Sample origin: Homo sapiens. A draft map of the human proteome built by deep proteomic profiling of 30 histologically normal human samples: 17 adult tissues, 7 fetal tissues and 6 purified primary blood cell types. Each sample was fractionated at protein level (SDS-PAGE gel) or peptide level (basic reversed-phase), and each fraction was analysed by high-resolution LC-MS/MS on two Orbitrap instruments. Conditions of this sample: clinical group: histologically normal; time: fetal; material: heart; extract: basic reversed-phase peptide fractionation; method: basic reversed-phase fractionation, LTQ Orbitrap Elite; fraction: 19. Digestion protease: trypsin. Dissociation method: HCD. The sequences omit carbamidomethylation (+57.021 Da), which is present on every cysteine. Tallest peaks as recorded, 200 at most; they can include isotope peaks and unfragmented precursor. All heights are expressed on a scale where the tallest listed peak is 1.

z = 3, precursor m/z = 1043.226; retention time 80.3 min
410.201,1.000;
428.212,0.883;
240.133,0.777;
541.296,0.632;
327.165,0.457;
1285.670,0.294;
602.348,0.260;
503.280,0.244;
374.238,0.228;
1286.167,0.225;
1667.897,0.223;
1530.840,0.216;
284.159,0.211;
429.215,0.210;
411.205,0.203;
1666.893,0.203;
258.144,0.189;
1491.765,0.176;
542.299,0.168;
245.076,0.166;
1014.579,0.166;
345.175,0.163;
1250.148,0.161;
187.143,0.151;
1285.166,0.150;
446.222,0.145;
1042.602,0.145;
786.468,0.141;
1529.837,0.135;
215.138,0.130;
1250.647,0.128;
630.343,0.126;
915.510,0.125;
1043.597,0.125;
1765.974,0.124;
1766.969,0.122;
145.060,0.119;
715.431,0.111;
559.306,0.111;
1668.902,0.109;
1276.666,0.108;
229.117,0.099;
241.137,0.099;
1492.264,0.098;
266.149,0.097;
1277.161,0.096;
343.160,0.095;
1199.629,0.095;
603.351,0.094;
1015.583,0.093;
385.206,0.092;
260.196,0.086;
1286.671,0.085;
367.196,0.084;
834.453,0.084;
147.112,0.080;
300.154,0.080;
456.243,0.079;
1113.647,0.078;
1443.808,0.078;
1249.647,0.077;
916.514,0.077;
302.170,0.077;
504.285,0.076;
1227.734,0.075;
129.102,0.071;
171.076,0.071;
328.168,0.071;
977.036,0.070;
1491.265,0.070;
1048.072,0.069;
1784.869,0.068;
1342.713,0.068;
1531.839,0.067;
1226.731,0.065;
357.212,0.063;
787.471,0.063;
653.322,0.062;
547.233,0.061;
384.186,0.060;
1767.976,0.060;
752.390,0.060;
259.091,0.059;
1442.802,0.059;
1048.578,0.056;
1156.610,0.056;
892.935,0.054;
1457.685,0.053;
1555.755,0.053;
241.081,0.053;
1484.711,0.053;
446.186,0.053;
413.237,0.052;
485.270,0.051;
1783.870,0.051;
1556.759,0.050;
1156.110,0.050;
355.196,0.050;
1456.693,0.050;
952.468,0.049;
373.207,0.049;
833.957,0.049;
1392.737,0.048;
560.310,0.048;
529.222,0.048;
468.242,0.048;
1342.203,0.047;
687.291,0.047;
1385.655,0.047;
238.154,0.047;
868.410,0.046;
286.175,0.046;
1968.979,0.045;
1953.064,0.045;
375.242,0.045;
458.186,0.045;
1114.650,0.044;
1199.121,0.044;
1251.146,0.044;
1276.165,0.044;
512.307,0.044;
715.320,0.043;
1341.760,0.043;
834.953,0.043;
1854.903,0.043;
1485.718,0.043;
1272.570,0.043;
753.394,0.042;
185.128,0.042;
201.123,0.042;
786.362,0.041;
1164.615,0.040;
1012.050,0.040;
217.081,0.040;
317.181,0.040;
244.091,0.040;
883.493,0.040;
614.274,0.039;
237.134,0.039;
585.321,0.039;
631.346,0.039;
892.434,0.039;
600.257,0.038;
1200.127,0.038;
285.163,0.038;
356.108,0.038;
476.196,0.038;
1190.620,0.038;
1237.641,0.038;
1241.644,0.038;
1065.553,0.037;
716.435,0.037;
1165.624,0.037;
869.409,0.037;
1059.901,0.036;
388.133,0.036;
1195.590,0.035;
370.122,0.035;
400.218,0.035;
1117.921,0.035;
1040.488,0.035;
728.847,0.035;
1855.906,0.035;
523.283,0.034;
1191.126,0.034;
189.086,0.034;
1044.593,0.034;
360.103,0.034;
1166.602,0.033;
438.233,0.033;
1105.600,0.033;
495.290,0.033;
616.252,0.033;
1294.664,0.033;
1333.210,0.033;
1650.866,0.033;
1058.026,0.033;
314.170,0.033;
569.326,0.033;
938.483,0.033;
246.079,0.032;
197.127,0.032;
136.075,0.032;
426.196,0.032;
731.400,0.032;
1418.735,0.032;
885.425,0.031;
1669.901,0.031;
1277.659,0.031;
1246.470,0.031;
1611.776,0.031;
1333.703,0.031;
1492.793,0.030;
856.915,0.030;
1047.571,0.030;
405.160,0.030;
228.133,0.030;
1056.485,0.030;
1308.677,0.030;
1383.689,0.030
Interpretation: (carb)-TLSTIATSTDAASVVHSTDLVVEAIVENLK
Conf.: 99%
PTMs: carbamylation on the N-terminus; Molecular formula: C134H227N35O50; Theoretical neutral mass: 3126.6296 Da; Matched intensity: 69%; Protein: Hydroxyacyl-coenzyme A dehydrogenase, mitochondrial (HADH, Q16836); Protein positions: 96-125; Organism: Homo sapiens; Order not shown by the fragments: S8-D10, A12-V14
Peaks accounted for:
| m/z | ion |
|---|---|
| 129.102 | y1-18 |
| 145.060 | b1 |
| 147.112 | y1 |
| 171.076 | int(ST-18) |
| 185.128 | int(IA) |
| 187.143 | int(TI-28) |
| 189.086 | int(ST) |
| 197.127 | int(TI-18) |
| 201.123 | int(LS) |
| 215.138 | int(TI) |
| 217.081 | int(TD) |
| 228.133 | int(NL) |
| 229.117 | int(DL) |
| 237.134 | int(VH) |
| 240.133 | b2-18 |
| 241.137 | b2-18+i |
| 244.091 | int(EN) |
| 258.144 | b2 |
| 260.196 | y2 |
| 284.159 | int(LST-18) |
| 285.163 | int(LST-18)+i |
| 286.175 | int(TIA) |
| 300.154 | int(VEA) |
| 302.170 | int(LST) |
| 314.170 | int(EAI) |
| 317.181 | a3 |
| 327.165 | b3-18 |
| 328.168 | b3-18+i |
| 343.160 | int(VEN) |
| 345.175 | b3 |
| 357.212 | y3-17 |
| 373.207 | int(STIA) |
| 374.238 | y3 |
| 375.242 | y3+i |
| 405.160 | int(TSTD) |
| 413.237 | int(VEAI) |
| 428.212 | b4-18 |
| 429.215 | b4-18+i |
| 446.222 | b4 |
| 456.243 | int(IVEN) |
| 485.270 | y4-18 |
| 503.280 | y4 |
| 504.285 | y4+i |
| 541.296 | b5-18 |
| 542.299 | b5-18+i |
| 559.306 | b5 |
| 560.310 | b5+i |
| 585.321 | y5-17 |
| 602.348 | y5 |
| 603.351 | y5+i |
| 630.343 | b6 |
| 631.346 | b6+i |
| 715.431 | y6 |
| 716.435 | y6+i |
| 786.468 | y7 |
| 787.471 | y7+i |
| 833.957 | y15(2+) |
| 834.453 | y15(2+)+i |
| 834.953 | y15(2+)+2i |
| 883.493 | y16(2+) |
| 915.510 | y8 |
| 916.514 | y8+i |
| 1012.050 | y19(2+) |
| 1014.579 | y9 |
| 1015.583 | y9+i |
| 1047.571 | y20(2+) |
| 1048.072 | y20(2+)+i |
| 1048.578 | y20(2+)+2i |
| 1113.647 | y10 |
| 1114.650 | y10+i |
| 1190.620 | y23-17(2+) |
| 1191.126 | y23-17(2+)+i |
| 1199.121 | y23(2+) |
| 1199.629 | y23(2+)+i |
| 1200.127 | y23(2+)+2i |
| 1226.731 | y11 |
| 1227.734 | y11+i |
| 1249.647 | y24(2+) |
| 1250.148 | y24(2+)+i |
| 1250.647 | y24(2+)+2i |
| 1251.146 | y24(2+)+3i |
| 1276.165 | y25-18(2+) |
| 1276.666 | y25-18(2+)+i |
| 1277.161 | y25-18(2+)+2i |
| 1277.659 | y25-18(2+)+3i |
| 1285.166 | y25(2+) |
| 1285.670 | y25(2+)+i |
| 1286.167 | y25(2+)+2i |
| 1286.671 | y25(2+)+3i |
| 1341.760 | y12 |
| 1442.802 | y13 |
| 1443.808 | y13+i |
| 1491.265 | b29(2+) |
| 1491.765 | b29(2+)+i |
| 1492.264 | b29(2+)+2i |
| 1529.837 | y14 |
| 1530.840 | y14+i |
| 1531.839 | y14+2i |
| 1666.893 | y15 |
| 1667.897 | y15+i |
| 1668.902 | y15+2i |
| 1669.901 | y15+3i |
| 1765.974 | y16 |
| 1766.969 | y16+i |
| 1767.976 | y16+2i |